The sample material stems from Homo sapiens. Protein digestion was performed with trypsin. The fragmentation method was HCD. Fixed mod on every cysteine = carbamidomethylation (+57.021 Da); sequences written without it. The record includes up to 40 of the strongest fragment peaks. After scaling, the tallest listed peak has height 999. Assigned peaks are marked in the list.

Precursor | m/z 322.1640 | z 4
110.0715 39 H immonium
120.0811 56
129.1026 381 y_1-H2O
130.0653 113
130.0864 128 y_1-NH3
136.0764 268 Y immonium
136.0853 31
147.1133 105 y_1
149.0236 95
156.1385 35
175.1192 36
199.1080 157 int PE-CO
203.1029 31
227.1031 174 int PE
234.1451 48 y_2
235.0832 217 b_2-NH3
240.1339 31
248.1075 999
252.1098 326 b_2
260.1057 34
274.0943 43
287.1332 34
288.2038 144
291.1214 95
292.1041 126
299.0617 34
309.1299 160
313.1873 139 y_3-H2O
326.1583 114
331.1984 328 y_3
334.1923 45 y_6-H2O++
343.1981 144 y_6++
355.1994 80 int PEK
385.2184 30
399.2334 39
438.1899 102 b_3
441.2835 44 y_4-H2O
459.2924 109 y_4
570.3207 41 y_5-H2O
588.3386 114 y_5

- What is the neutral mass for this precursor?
  Neutral mass: 1284.627 Da; formula: (m/z − 1.00728) × 4.

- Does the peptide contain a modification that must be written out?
  No modification to report.

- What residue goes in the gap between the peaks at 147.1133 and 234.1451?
  That is a gap of 87.0318, so it matches serine (S) (residue mass 87.0320).

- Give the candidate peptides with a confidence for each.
  #1 NHWYPEKPSK (confidence 99%)

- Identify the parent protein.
  Protein BTG3 (BTG3, Q14201), residues 44 to 53.

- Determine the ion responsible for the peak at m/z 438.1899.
  The ion at m/z 438.1899 is b_3, corresponding to the first 3 residues (NHW), charge 1+.